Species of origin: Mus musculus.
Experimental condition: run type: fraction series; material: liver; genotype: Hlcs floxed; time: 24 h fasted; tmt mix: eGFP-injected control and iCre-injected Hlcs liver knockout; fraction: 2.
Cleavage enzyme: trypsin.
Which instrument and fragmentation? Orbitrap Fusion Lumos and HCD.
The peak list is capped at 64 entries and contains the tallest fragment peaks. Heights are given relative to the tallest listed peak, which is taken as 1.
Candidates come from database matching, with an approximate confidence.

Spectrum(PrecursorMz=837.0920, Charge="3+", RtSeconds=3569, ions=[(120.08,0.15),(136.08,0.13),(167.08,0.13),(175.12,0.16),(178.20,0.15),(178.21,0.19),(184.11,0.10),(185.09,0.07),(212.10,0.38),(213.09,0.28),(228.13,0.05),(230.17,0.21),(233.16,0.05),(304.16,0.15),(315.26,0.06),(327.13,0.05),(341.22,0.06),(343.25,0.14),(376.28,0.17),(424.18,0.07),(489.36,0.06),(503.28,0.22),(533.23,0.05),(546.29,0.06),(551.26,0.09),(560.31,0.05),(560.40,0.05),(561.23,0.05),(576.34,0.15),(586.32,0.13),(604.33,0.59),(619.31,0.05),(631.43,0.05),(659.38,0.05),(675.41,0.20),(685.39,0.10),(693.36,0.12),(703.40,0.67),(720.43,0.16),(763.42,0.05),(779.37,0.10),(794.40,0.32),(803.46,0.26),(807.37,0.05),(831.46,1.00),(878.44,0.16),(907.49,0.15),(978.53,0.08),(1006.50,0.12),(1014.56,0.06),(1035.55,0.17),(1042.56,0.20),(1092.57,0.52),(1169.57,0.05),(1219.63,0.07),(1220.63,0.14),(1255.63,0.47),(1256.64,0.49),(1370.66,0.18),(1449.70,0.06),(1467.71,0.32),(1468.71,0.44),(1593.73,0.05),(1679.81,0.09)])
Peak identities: 120.08 is F immonium | 136.08 is Y immonium | 175.12 is y1 | 184.11 is int PN-CO | 185.09 is int PD-CO | 212.10 is int PN | 213.09 is int PD | 228.13 is int VQ | 230.17 is intact tag | 304.16 is y2 | 315.26 is a1 | 327.13 is int NPD | 343.25 is b1 | 424.18 is int PNPD | 503.28 is b2 | 546.29 is y4 | 561.23 is int PDYGGA | 576.34 is a3 | 586.32 is b3-H2O | 604.33 is b3 | 619.31 is y11-H2O²⁺ | 675.41 is a4 | 685.39 is b4-H2O | 693.36 is y5 | 703.40 is b4 | 794.40 is y6 | 803.46 is a5 | 831.46 is b5 | 907.49 is y7 | 978.53 is y8 | 1014.56 is a7 | 1035.55 is y9 | 1042.56 is b7 | 1092.57 is y10 | 1255.63 is y11 | 1256.64 is y11 isotope | 1370.66 is y12 | 1449.70 is y13-H2O | 1467.71 is y13 | 1468.71 is y13 isotope
Top hit: (+229.16)-IC(+57.02)TVQPNPDYGGAITFLEER, 0.99
Molecular formula: C108[13C]4H174N27[15N]O35S
Calculated mass: 2508.2522 Da
Precursor error: +0.8 ppm
Bond coverage: 17 of 19
Precursor neutral mass: 2508.254 Da
Order taken from the database: P6-N7, L17-E18